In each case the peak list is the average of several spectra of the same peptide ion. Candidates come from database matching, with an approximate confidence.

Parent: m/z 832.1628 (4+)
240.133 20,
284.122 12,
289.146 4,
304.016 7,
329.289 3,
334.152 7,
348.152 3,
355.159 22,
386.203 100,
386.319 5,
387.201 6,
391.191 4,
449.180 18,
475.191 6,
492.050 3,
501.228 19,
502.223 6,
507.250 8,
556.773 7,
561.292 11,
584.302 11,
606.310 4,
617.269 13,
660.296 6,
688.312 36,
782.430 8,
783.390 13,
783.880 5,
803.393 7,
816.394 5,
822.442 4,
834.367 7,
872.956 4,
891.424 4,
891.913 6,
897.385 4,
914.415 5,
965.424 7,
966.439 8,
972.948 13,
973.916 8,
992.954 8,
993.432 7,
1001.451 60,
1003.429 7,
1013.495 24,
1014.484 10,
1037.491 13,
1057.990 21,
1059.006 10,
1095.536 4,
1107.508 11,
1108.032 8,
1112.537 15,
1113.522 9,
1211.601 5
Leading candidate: SNLDPKDGSVVVLGYTDRIGSDAYNQGLSER
How sure: 90%
PTMs: none
Molecular formula: C141H225N41O52
Calculated mass: 3324.6222 Da
Backbone bonds with an ion: 13 of 30
Residues the ladder does not order: S1-S9, T16-D17, R18-D22, N25-Q26, G27-L28, S29-R31
Marked peaks:
386.203 → internal QGLS
387.201 → internal QGLS isotope
391.191 → y3
449.180 → b9-NH3 2+
507.250 → b10 2+
556.773 → b11 2+
561.292 → y5
584.302 → internal PKDGSV
606.310 → b12 2+
783.390 → y14 2+
783.880 → y14 2+ isotope
803.393 → y7
891.424 → y16 2+
891.913 → y16 2+ isotope
897.385 → b9-NH3
914.415 → b9
966.439 → y8
972.948 → y17 2+
992.954 → y18-NH3 2+
1001.451 → y18 2+
1013.495 → b10
1014.484 → b10 isotope
1037.491 → y9
1057.990 → y19 2+
1095.536 → b11-NH3
1107.508 → y20 2+
1112.537 → b11
1113.522 → b11 isotope
1211.601 → b12

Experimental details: Organism: Escherichia coli. Frag. method: HCD.